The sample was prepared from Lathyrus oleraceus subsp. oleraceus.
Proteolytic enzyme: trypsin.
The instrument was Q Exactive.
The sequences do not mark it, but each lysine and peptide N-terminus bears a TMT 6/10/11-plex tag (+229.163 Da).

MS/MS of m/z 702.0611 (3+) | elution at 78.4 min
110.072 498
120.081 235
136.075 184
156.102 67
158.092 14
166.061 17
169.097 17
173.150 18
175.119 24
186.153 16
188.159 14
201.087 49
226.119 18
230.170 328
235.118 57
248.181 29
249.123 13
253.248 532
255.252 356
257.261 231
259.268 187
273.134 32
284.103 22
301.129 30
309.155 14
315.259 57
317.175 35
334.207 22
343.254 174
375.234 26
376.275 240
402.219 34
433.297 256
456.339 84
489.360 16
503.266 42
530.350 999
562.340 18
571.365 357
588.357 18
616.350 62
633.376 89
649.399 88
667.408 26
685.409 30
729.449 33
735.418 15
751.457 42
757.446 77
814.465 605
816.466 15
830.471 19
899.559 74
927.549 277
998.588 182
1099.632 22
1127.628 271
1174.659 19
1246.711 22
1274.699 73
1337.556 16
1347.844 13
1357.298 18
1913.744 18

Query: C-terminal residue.
The residue is lysine (K).

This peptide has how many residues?
A total of 14 residues.

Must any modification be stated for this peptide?
No, none.

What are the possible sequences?
LIDWGLAEFYHPGK (almost certain, 99%)

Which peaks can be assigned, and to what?
  376.275 y1
  433.297 y2
  530.350 y3
  667.408 y4
  334.207 y4++
  830.471 y5
  343.254 b1
  456.339 b2
  571.365 b3
  757.446 b4
  814.465 b5
  927.549 b6
  998.588 b7
  1127.628 b8
  1274.699 b9
  649.399 y4-H2O
  315.259 a1
  729.449 a4
  899.559 a6
  1099.632 a8
  201.087 int. AE
  235.118 int. HP
  273.134 int. YH-CO
  301.129 int. YH
  110.072 imm(H)
  120.081 imm(F)
  136.075 imm(Y)
  230.170 cleaved tag